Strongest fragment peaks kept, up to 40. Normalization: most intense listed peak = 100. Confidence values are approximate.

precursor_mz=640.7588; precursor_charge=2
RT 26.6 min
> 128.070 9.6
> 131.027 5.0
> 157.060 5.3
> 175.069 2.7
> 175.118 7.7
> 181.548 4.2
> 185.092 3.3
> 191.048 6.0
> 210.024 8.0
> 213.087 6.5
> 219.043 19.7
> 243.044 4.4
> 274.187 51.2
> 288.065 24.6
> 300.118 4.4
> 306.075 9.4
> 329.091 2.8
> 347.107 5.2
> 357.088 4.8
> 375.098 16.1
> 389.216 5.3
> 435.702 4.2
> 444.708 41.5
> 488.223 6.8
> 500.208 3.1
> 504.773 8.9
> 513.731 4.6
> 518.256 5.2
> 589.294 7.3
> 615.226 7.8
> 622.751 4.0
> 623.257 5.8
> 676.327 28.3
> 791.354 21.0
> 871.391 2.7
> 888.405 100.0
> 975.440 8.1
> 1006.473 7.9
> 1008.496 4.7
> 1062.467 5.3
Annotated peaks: 157.060 [internal-SS-H2O]; 175.069 [internal-SS]; 175.118 [y1]; 185.092 [internal-SP]; 191.048 [a2]; 213.087 [internal-PD]; 219.043 [b2]; 274.187 [y2]; 288.065 [b3-H2O]; 300.118 [internal-SPD]; 306.075 [b3]; 375.098 [b4-H2O]; 389.216 [y3]; 435.702 [y8-H2O++]; 444.708 [y8++]; 488.223 [y9++]; 518.256 [y4]; 589.294 [y5]; 615.226 [internal-PDSAED]; 676.327 [y6]; 791.354 [y7]; 871.391 [y8-NH3]; 888.405 [y8]; 975.440 [y9]; 1062.467 [y10]
Proposed peptides:
1. CDSSPDSAEDVR [almost certain]
Mods: none | Molecular formula: C48H77N15O24S | Bonds covered: 10 of 11

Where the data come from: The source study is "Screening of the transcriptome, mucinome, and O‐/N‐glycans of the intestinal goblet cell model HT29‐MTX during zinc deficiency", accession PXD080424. Organism(s): Homo sapiens. The digest was prepared with trypsin. Run on Orbitrap Eclipse, fragmented with HCD.